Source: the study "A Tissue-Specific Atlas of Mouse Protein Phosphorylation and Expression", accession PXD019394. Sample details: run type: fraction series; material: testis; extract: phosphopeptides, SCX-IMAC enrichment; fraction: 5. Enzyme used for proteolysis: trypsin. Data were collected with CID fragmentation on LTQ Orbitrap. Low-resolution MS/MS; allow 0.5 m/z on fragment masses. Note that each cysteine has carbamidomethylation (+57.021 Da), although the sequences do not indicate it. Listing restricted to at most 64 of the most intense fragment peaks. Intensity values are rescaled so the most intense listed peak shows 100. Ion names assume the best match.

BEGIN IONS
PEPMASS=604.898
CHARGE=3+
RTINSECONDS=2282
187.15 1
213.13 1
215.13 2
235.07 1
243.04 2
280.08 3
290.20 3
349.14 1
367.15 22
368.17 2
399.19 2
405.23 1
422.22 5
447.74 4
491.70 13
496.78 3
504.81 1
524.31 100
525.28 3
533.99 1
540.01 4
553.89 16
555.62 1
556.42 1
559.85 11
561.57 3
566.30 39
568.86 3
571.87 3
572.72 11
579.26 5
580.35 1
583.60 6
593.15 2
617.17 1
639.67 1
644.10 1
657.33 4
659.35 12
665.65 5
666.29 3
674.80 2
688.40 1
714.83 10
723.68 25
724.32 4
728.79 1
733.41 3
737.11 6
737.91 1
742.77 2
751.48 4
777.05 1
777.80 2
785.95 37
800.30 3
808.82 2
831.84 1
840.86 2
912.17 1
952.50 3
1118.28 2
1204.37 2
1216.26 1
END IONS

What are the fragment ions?
- 215.13: a2
- 243.04: b2
- 290.20: y5^2+
- 367.15: y3
- 368.17: y3 iso1
- 422.22: y7^2+
- 491.70: y12-98^3+ or y11^3+
- 496.78: y8-18^2+
- 524.31: y12^3+
- 568.86: b9-98^2+
- 572.72: parent-98^3+
- 579.26: y5
- 580.35: y5 iso1
- 583.60: y9^2+
- 666.29: b10^2+
- 714.83: b11-18^2+
- 723.68: b11^2+ or b12-98^2+
- 785.95: y12^2+

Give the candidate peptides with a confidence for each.
ELPCFRS[Phospho]PS[Phospho]PDPHN
How sure: near certain
Other contenders: -

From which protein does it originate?
Testis-expressed protein 19.2 (Tex19.2, Q9D5S1), residues 304 to 317.

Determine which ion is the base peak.
The peak at m/z 524.31 belongs to y12^3+, i.e. the last 12 residues (PCFRSPSPDPHN), charge 3+.